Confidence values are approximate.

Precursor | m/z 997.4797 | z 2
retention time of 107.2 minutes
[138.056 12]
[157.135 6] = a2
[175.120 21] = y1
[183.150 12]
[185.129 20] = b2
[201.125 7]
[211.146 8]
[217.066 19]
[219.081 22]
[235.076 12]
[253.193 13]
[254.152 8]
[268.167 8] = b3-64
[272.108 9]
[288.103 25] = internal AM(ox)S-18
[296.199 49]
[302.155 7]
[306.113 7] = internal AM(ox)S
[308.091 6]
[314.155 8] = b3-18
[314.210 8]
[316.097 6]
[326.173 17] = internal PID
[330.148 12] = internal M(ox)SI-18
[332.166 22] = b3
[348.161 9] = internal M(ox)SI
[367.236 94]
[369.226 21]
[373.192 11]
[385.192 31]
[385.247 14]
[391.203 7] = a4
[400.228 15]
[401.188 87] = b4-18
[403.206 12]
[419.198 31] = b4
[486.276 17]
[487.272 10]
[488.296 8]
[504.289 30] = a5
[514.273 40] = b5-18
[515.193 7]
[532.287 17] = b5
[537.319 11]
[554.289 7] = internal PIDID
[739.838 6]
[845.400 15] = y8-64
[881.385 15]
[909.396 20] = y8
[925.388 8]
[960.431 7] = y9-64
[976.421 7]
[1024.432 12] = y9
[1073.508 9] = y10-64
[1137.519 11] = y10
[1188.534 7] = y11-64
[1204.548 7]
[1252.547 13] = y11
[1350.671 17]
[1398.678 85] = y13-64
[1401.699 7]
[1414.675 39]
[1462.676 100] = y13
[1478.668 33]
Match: IAM(ox)SIPIDIDAGM(ox)NMVDR
Estimated probability: 0.50
Other contenders: IAM(ox)SIPIDIDAGMNM(ox)VDR, probability 0.45
The fragments leave the site open.
Protein: Putative vitellogenin-1 (A0A4D5RFE2); Protein's organism: Ixodes scapularis; Observed mass: 1992.945 Da

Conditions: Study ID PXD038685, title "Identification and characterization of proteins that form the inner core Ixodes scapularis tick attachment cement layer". Organisms in this study: Ixodes scapularis and Oryctolagus cuniculus. Sample details: extract: urea protein extract, trypsin digest. The protease here was trypsin. Data were collected on Q Exactive HF.